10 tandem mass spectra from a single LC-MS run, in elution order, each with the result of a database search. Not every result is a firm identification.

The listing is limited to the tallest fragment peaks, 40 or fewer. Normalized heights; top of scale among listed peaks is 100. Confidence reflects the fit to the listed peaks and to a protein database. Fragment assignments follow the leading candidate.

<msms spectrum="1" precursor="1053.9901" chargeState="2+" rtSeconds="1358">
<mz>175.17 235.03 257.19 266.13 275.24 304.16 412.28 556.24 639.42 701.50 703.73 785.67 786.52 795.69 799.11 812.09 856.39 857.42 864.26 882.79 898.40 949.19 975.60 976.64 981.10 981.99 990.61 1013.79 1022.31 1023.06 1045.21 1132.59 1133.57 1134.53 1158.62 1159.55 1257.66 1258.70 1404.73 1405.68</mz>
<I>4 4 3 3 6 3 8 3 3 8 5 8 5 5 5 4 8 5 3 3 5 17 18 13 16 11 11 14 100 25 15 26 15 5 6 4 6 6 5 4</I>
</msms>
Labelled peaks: b2 = 235.03, y2-H2O = 257.19, y2 = 275.24, b3-H2O = 304.16, y3 = 412.28, b5 = 556.24, y13++ = 812.09, precursor-H2O++ = 1045.21, y9 = 1158.62, y9 M+1 = 1159.55, y10 = 1257.66, y11 = 1404.73, y11 M+1 = 1405.68
Assignment: M[+15.9949]SSYAFFVQTCREEHKK
Est. probability: 0.99
Lower-ranked matches: none

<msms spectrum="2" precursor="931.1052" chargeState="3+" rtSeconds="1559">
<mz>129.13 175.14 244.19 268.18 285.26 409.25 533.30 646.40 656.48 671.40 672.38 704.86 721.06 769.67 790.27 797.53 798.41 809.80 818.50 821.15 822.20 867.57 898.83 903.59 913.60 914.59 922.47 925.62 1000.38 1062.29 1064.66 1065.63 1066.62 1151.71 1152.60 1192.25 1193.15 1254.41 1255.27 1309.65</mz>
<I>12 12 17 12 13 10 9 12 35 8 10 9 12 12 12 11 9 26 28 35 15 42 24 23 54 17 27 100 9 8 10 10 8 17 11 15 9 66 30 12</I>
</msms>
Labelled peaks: y1 = 175.14, b2-NH3 = 268.18, b2 = 285.26, y3 = 409.25, b11++ = 704.86, b12++ = 769.67, y13++ = 821.15, b17++ = 1062.29, b9 = 1151.71, b9 M+1 = 1152.60, b19++ = 1192.25, y10 or y20++ = 1254.41
Assignment: KRPYNSIYETREPTEEEMEAYR
Est. probability: 0.90
Lower-ranked matches: none

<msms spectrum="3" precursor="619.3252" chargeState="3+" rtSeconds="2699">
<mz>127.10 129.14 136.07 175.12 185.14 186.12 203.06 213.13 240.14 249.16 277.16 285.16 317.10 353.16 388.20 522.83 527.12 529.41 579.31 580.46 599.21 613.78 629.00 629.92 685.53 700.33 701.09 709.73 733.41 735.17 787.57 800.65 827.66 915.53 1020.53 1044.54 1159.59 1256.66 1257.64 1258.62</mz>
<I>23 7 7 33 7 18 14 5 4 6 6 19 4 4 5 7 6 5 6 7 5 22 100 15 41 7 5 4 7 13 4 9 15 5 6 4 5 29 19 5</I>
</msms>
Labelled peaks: y1 = 175.12, b2-H2O = 185.14, b2 = 203.06, b4 = 388.20, y8++ = 522.83, y4 = 529.41, y9++ = 580.46, y10++ = 629.00, y11++ = 685.53, y12++ = 735.17, y14++ = 827.66, y7 = 915.53, y8 = 1044.54, y9 = 1159.59, y10 = 1256.66, y10 M+1 = 1257.64
Assignment: AMGQVLPDEEQEKLLR
Est. probability: 0.99
Lower-ranked matches: none

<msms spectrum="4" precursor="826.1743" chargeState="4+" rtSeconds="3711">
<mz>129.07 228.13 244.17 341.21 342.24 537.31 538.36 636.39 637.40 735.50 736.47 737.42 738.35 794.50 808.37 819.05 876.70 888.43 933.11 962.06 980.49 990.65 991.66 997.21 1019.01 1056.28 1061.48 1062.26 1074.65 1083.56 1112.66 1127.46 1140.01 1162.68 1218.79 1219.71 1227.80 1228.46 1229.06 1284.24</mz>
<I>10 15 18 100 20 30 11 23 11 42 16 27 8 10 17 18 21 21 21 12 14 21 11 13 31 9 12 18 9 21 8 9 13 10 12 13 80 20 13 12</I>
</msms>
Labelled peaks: y1-H2O = 129.07, b2 = 228.13, y2 = 244.17, y3 = 341.21, y5 = 537.31, y5 M+1 = 538.36, y6 = 636.39, y6 M+1 = 637.40, y7 = 735.50, y7 M+1 = 736.47, b13++ = 737.42, b14++ or b21+++ = 819.05, b15++ = 876.70, b16++ = 933.11, b17++ or b9 = 990.65, y19-H2O++ = 1083.56, b19++ = 1112.66, b21++ = 1227.80, b22++ = 1284.24
Assignment: INVVNNHQAKQNLYDLDEDDDIVVPVPPK
Est. probability: 0.90
Lower-ranked matches: none

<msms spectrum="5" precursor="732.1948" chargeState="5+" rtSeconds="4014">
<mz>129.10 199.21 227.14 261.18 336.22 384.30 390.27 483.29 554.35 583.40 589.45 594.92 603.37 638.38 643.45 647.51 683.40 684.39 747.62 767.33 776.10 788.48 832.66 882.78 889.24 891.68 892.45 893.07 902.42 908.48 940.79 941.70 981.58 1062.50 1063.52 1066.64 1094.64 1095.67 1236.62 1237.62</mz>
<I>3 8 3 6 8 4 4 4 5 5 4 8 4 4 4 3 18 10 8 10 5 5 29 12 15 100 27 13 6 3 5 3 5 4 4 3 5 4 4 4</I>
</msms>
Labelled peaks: y1-H2O = 129.10, b2 = 199.21, y2 = 261.18, b3 = 336.22, y3 = 390.27, b4 = 483.29, b5 = 554.35, y5 = 603.37, b6 = 683.40, b6 M+1 = 684.39, b15++ = 747.62, y7 = 788.48, b17++ = 832.66, b18++ = 889.24, y16++ = 891.68, y8 = 902.42, b9 = 908.48, b11 = 1066.64
Assignment: VVHFAEPGAGTKDLALGLVPGDRLVEINGQNVENK
Est. probability: 0.99
Lower-ranked matches: none

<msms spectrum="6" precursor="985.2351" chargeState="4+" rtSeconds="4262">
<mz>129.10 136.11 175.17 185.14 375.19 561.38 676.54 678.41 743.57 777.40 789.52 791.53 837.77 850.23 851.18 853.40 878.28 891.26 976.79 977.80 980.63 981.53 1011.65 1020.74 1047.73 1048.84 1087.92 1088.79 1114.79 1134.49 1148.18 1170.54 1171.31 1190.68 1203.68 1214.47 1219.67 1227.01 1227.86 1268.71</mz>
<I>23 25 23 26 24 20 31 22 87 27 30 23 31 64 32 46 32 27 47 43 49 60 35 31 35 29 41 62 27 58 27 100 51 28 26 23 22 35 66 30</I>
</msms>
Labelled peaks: y1-H2O = 129.10, Imm-Y = 136.11, b2 = 185.14, b6 = 676.54, y6 = 678.41, b13++ or y20+++ = 743.57, y7 = 777.40, b22+++ = 853.40, b16++ or b23+++ = 891.26, precursor-H2O++++ = 980.63, b29+++ = 1087.92, y20++ = 1114.79, y32+++ = 1214.47, y22++ = 1227.01, y12 = 1268.71
Assignment: LALQLHPDRNPDDPQAQEKFQDLGAAYEVLSDSEK
Est. probability: 0.90
Lower-ranked matches: none

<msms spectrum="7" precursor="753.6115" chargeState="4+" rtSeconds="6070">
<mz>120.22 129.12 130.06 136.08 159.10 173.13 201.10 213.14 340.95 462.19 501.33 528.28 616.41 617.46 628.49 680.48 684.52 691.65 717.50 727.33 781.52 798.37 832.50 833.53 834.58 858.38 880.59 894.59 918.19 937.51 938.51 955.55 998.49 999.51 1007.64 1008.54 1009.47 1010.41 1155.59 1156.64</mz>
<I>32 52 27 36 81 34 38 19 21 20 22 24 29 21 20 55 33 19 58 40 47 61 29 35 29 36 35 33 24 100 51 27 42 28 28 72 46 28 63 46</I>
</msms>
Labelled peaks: Imm-F = 120.22, Imm-Y = 136.08, Imm-W = 159.10, a2 = 173.13, b2 = 201.10, y4 = 501.33, y5 = 616.41, y6 = 717.50, b7 = 727.33, y7 = 880.59, y8 = 937.51, y8 M+1 = 938.51, b10 = 998.49, b10 M+1 = 999.51, y18++ = 1007.64, y9 = 1008.54, y9 M+1 = 1009.47, y10 = 1155.59, y10 M+1 = 1156.64
Assignment: AEPPQCTSLAWSADGQTLFAGYTDNLVR
Est. probability: 0.90
Lower-ranked matches: none

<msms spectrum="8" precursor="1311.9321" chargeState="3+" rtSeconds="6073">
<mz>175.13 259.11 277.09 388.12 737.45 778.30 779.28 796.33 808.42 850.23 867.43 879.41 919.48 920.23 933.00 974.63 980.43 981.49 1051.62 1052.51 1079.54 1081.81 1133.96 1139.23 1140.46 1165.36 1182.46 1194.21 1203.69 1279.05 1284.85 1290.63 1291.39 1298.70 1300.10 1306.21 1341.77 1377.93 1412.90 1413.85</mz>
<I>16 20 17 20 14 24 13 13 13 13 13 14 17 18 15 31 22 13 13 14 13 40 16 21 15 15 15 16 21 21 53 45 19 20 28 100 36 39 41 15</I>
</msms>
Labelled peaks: y1 = 175.13, b2-H2O = 259.11, b2 = 277.09, b3-H2O = 388.12, b6-H2O = 778.30, b6 = 796.33, b7-NH3 = 850.23, b7 = 867.43, y16++ = 974.63, b8 = 980.43, b8 M+1 = 981.49, y18++ = 1081.81, y29+++ = 1133.96, y19++ = 1139.23, y20++ = 1203.69, b22++ = 1279.05, y21++ = 1284.85, precursor-H2O+++ = 1306.21, y22++ = 1341.77, y23++ = 1377.93, y24++ = 1412.90
Assignment: EM[+15.9949]EENFALEAANYEDTIGRLQDEIQNMKEEMAR
Est. probability: 0.65
Lower-ranked matches: EM[+15.9949]EENFALEAANYQDTIGRLQDEIQNMKEEMAR picked at isotope +1 - 0.25

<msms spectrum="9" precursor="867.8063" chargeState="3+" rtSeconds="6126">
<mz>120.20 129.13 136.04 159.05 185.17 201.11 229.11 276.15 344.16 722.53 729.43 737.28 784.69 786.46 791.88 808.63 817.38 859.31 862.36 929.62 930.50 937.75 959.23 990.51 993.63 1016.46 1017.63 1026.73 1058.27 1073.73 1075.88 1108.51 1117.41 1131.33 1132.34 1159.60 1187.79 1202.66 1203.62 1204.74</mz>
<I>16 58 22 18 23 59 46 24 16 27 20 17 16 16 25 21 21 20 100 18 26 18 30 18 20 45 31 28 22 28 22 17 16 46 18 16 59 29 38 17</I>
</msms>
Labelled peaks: y1-H2O = 129.13, Imm-W = 159.05, a2 = 201.11, b2 = 229.11, y2 = 276.15, y12++ = 722.53, y6 = 729.43, b7 = 786.46, y20+++ = 791.88, y8 = 929.62, y16++ = 959.23, b17++ = 993.63, y9 = 1016.46, y9 M+1 = 1017.63, y10 = 1202.66
Assignment: EVLDDLTKEDLKWSSLLQVIEK
Est. probability: 0.90
Lower-ranked matches: none

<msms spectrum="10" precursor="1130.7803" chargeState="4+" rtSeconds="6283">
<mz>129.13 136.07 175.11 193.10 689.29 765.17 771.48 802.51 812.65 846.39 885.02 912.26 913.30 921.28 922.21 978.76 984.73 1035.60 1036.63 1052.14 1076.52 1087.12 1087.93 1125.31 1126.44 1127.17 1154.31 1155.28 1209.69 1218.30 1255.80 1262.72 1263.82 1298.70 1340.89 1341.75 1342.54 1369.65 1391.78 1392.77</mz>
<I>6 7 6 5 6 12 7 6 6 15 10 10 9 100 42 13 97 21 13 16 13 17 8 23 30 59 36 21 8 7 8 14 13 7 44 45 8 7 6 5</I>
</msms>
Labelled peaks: Imm-Y = 136.07, y1 = 175.11, a2 = 193.10, y12++ = 765.17, y6 = 771.48, y20+++ = 812.65, y21+++ = 846.39, y15++ = 921.28, y16++ or y25-NH3+++ = 978.76, y8 = 1035.60, y8 M+1 = 1036.63, y17++ = 1052.14, b28+++ = 1087.12, precursor-H2O++++ = 1126.44, y29+++ or b20-H2O++ = 1127.17, y19++ = 1154.31, y20++ = 1218.30, b10 = 1255.80, y10 = 1262.72, y10 M+1 = 1263.82, b23++ = 1340.89, y11 = 1391.78, y11 M+1 = 1392.77
Assignment: GYFDEEMNRILSDPSDDTKGFFDPNTHENLTYLQLLER
Est. probability: 0.90
Lower-ranked matches: none

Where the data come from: In terms of species, the sample is from Mus musculus. Nuclear extracts, anti-FLAG M2 magnetic bead IP, on-bead trypsin/LysC digestion, C18 StageTip desalting; nano-LC on 50 cm C18 column, 100 min gradient, Orbitrap Fusion with HCD fragmentation and ion trap MS2; label-free quantification. Conditions of this sample: strain: TX1072 female embryonic stem cell line or derived clone; material: embryonic stem cell nuclear extract; extract: anti-FLAG immunoprecipitation, on-bead digest. The peptides come from proteins digested with trypsin. Data were collected with HCD fragmentation on Orbitrap Fusion. MS2 resolution: low (0.5 m/z tolerance).